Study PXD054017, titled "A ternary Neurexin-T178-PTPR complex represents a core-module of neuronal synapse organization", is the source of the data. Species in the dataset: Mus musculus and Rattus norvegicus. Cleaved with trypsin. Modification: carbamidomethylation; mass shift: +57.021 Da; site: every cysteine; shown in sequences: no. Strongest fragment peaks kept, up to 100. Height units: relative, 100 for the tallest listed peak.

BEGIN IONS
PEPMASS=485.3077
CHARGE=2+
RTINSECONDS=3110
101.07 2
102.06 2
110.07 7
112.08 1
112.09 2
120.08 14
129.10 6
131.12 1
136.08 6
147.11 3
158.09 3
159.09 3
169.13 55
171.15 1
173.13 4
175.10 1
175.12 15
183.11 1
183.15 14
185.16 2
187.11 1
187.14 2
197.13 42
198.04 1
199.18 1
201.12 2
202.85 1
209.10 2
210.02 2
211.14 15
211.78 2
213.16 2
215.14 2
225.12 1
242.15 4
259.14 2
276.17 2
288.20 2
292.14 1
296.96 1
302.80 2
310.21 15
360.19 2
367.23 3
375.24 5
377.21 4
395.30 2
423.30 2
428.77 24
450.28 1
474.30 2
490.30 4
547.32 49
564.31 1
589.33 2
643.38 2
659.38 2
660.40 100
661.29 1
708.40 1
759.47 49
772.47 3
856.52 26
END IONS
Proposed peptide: IPVLGLTTR, probability 99%
Monoisotopic mass: 968.6019 Da; Precursor error: -1.0 ppm; Explained intensity: 81%; Backbone bonds with an ion: 8 of 8; Residues whose order the peaks leave open: none
Peak annotations:
112.09,imm(R-17)
158.09,y1-17
169.13,int. PV-28
175.12,y1
183.15,a2
185.16,int. VL-28
187.14,int. LT-28
197.13,int. PV
211.14,b2
213.16,int. VL
215.14,int. LT
259.14,y2-17
276.17,y2
310.21,b3
360.19,y3-17
367.23,int. PVLG
377.21,y3
428.77,y8^2
490.30,y4
547.32,y5
643.38,y6-17
660.40,y6
759.47,y7
856.52,y8